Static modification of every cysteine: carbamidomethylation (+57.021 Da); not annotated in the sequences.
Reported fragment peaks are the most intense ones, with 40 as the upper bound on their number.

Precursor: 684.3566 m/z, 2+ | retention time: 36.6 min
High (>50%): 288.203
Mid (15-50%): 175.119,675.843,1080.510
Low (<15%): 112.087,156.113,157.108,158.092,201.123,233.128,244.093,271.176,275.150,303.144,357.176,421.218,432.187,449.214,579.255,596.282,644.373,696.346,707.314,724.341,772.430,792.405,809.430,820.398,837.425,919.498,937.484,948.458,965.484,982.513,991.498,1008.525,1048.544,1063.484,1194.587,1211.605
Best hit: RYEFQIQDLR (confident)
PTMs: none
Precursor error: -0.5 ppm
Share of listed intensity explained: 90%
Order not fixed by the main ion series: none
Explained peaks: {"y2": 288.203, "b8": 1080.510, "y1": 175.119, "parent-NH3^2": 675.843, "b8-NH3": 1063.484, "b5": 724.341, "y2-NH3": 271.176, "y9": 1211.605, "b3": 449.214, "a6": 809.430, "y7": 919.498, "b5-NH3": 707.314, "y1-NH3": 158.092, "y1-H2O": 157.108, "b6": 837.425, "b4": 596.282, "b7": 965.484, "y8": 1048.544, "imm(R-NH3)": 112.087, "b3-NH3": 432.187, "b7-NH3": 948.458, "b2-NH3": 303.144, "a7": 937.484, "a3": 421.218, "b6-NH3": 820.398, "a5": 696.346, "y5": 644.373, "b4-NH3": 579.255, "internal IQD": 357.176, "y6": 772.430, "y9-NH3": 1194.587, "internal QD": 244.093}

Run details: Conditions of this sample: run type: standard. The data were collected using HCD fragmentation. The peptides are synthetic standards.